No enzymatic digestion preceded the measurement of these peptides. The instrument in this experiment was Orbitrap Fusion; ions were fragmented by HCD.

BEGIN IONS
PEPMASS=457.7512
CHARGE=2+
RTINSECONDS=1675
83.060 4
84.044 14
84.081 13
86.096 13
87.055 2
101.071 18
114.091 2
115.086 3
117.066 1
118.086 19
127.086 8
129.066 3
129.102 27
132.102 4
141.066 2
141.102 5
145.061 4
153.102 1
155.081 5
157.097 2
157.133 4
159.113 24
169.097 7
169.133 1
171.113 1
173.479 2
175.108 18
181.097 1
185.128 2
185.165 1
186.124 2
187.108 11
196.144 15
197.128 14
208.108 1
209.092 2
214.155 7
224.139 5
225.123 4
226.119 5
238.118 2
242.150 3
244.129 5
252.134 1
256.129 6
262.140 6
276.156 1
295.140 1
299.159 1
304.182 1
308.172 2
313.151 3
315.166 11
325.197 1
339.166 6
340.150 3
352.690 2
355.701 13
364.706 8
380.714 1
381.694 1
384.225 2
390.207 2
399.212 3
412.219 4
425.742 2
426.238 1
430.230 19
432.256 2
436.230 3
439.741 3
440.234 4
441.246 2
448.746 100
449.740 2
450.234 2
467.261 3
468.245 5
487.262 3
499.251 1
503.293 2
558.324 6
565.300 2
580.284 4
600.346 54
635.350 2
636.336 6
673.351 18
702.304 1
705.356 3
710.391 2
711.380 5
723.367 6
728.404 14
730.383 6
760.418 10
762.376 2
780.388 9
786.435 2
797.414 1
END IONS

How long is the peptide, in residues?
Residues: 9.

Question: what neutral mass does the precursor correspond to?
From (m/z − 1.00728) × 2 we get 913.488 Da.

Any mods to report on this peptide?
No reportable modification.

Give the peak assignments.
Imm-Q-NH3 84.044; Imm-K-NH3 84.081; Imm-L/I 86.096; a1 101.071; internal SG-CO 117.066; y1 118.086; internal PA-CO 141.102; internal SG 145.061; y2-H2O 157.097; internal PA 169.097; y2 175.108; a2 214.155; b2-H2O 224.139; b2-NH3 225.123; internal PAS-H2O 238.118; b2 242.150; y3-H2O 244.129; internal PAS 256.129; y3 262.140; internal PASG 313.151; y4-H2O 315.166; b3-H2O 339.166; b3-NH3 340.150; internal KPAS 384.225; b8-H2O++ 390.207; b8++ 399.212; y5-H2O 412.219; y5 430.230; prec-H2O++ 448.746; b4-H2O 467.261; b4-NH3 468.245; y6 558.324; b5-NH3 565.300; b6-H2O 635.350; b6-NH3 636.336; y7 673.351; b7-NH3 723.367; b8-NH3 780.388; y8 786.435; b8 797.414

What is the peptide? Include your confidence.
QLDKPASGV
Confidence: high